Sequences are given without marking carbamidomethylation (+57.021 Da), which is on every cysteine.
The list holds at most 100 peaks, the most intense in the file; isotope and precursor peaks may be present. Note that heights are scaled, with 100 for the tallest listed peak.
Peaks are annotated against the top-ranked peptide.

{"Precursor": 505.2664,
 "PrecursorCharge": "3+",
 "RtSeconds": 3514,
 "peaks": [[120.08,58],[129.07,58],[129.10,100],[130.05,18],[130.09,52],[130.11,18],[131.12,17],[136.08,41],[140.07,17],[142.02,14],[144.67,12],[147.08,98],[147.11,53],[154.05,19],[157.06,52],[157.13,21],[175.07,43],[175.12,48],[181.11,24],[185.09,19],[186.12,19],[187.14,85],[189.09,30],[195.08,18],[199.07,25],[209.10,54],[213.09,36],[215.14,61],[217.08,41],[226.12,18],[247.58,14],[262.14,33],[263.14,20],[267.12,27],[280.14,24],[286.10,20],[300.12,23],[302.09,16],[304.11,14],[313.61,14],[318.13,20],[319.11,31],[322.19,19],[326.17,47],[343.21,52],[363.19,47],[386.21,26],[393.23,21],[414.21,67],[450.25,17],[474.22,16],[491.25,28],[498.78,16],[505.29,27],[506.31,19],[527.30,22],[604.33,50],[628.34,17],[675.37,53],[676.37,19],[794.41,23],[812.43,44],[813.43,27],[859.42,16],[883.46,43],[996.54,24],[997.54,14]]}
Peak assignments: 147.11 is y1 | 262.14 is y2 | 363.19 is y3 | 491.25 is y4 | 604.33 is y5 | 675.37 is y6 | 812.43 is y7 | 883.46 is y8 | 996.54 is y9 | 498.78 is y9 2+ | 175.07 is b2 | 304.11 is b3 | 129.10 is y1-H2O | 130.09 is y1-NH3 | 474.22 is y4-NH3 | 794.41 is y7-H2O | 157.06 is b2-H2O | 286.10 is b3-H2O | 147.08 is a2 | 280.14 is internal AHA | 300.12 is internal SET-H2O | 318.13 is internal SET | 322.19 is internal LAH | 393.23 is internal LAHA | 450.25 is internal HALQ | 130.11 is y1-H2O isotope | 676.37 is y6 isotope | 813.43 is y7 isotope | 997.54 is y9 isotope
Top hit: SSETLLAHALQTDK (0.99)
Modifications: none
Molecular formula: C64H108N18O24
Calculated monoisotopic mass: 1512.7784 Da
Backbone bonds with an ion: 11 of 13
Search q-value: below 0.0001
Species: Proteus mirabilis
Residues whose order the peaks leave open: T4-L5

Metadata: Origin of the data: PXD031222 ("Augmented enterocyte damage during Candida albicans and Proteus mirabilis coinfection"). Species in the dataset: Candida albicans and Proteus mirabilis HI4320. Sample details: strain: HI4320; medium: KBM cell culture medium; treatment: none (unconditioned medium); time: 5 h. The digest was prepared with trypsin. The instrument was Q Exactive HF.